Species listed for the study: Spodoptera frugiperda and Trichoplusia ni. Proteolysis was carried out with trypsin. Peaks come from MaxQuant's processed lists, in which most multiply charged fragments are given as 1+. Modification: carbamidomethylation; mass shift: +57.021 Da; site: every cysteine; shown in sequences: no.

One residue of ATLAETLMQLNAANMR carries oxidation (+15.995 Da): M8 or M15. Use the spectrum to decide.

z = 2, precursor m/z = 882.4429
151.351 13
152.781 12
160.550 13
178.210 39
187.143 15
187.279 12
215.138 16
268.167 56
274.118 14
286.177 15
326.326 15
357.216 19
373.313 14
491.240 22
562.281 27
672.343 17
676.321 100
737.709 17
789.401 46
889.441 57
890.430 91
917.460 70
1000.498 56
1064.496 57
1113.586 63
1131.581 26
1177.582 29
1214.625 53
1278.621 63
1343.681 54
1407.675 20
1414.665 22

Checked against y6 at 676.321, y7 at 789.401 and y8 at 917.460: M8 fits, no fit for M15. The modification is placed on M8, which gives ATLAETLM(ox)QLNAANMR.

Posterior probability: 99%
Peak labels:
187.14: internal TL-CO
215.14: internal TL
268.17: b3-H2O
286.18: b3
357.22: b4
491.24: y4
562.28: y5
676.32: y6
789.40: y7
917.46: y8
1000.50: y9-CH4SO
1064.50: y9
1113.59: y10-CH4SO
1177.58: y10
1214.63: y11-CH4SO
1278.62: y11
1343.68: y12-CH4SO
1407.68: y12